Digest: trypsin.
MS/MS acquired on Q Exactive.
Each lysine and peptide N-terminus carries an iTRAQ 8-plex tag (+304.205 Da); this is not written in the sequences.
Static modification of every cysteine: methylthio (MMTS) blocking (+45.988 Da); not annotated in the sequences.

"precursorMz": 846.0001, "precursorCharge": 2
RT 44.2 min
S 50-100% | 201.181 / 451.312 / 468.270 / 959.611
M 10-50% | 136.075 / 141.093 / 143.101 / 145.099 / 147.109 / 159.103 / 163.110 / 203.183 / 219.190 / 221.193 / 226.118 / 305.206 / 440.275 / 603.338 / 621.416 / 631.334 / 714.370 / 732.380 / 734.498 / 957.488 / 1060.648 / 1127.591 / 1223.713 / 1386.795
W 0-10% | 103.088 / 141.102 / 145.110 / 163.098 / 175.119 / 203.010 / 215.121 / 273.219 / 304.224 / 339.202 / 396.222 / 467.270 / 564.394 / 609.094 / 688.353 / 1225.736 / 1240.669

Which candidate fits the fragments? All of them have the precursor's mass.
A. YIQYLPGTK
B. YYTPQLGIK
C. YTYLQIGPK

B, that is, YYTPQLGIK.

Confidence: 99%
Ion assignments:
m/z 468.270: b1+
m/z 451.312: y1+
m/z 959.611: y6+
m/z 732.380: b3+
m/z 631.334: b2+
m/z 621.416: y3+
m/z 226.118: PQ internal
m/z 440.275: a1+
m/z 714.370: b3-H2O+
m/z 603.338: a2+
m/z 957.488: b5+
m/z 136.075: Y immonium
m/z 305.206: whole tag
m/z 1060.648: y7+
m/z 734.498: y4+
m/z 1127.591: b7+
m/z 1223.713: y8+
m/z 564.394: y2+
m/z 396.222: PQLG internal
m/z 1240.669: b8+